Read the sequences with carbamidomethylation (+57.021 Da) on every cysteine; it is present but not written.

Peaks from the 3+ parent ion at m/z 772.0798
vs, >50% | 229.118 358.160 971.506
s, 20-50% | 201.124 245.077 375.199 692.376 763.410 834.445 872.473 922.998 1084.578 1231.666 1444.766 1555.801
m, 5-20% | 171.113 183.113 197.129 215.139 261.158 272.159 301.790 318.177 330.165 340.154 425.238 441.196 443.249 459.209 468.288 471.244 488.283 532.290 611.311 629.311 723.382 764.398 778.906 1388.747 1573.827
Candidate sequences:
1. LDEITGIQGGVFIHAAGFIGGNK, 0.99
Calculated mass: 2313.2117 Da
Matched intensity: 82%
Cleavages seen: 15 of 22
Organism: Sordaria macrospora
Peak assignments: 171.11 (internal-GI); 197.13 (internal-IT-H2O); 201.12 (a2); 215.14 (internal-IT); 229.12 (b2); 245.08 (internal-DE); 261.16 (y2); 272.16 (internal-ITG); 318.18 (y3); 330.17 (a3); 340.15 (b3-H2O); 358.16 (b3); 375.20 (y4); 443.25 (a4); 459.21 (internal-DEIT); 471.24 (b4); 488.28 (y5); 611.31 (b6-H2O); 629.31 (b6); 692.38 (y7); 763.41 (y8); 834.45 (y9); 971.51 (y10); 1084.58 (y11); 1231.67 (y12); 1444.77 (y15); 1555.80 (y16-NH3)

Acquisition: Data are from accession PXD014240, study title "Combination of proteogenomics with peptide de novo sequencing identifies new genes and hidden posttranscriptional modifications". Derived from Sordaria macrospora. Experimental condition: strain: R19027 (wild type); genotype: wild type; genome: PRJNA391581; material: mycelium; time: 7 days; medium: BMM liquid medium; method: trypsin digestion, pH 8. Proteolysis was carried out with trypsin.